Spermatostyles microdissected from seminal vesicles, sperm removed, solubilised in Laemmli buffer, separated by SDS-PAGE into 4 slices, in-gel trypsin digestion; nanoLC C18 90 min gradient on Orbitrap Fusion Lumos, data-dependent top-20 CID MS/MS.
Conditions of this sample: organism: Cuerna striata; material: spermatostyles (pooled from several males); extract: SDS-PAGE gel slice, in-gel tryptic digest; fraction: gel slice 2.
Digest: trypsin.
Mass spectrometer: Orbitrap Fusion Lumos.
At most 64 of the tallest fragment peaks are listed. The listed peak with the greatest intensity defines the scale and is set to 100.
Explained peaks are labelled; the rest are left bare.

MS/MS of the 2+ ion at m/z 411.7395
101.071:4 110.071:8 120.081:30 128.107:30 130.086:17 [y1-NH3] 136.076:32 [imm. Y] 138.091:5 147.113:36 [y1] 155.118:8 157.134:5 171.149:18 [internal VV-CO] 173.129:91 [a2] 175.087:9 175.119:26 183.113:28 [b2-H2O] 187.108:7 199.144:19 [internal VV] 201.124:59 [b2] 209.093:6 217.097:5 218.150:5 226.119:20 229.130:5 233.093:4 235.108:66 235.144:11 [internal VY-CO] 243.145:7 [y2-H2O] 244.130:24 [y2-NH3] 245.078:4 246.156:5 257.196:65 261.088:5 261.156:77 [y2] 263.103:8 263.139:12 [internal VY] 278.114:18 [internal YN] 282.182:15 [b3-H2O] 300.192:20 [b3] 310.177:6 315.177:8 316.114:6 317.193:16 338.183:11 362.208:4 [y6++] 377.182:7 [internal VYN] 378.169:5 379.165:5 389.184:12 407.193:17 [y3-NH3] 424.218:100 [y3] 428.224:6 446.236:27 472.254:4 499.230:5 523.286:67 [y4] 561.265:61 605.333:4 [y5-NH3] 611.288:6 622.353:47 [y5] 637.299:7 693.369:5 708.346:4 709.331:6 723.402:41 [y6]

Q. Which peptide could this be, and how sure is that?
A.
1. VTVVYNK, 0.99

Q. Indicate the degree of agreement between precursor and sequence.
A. The error is -0.3 ppm relative to the theoretical m/z of 411.7396.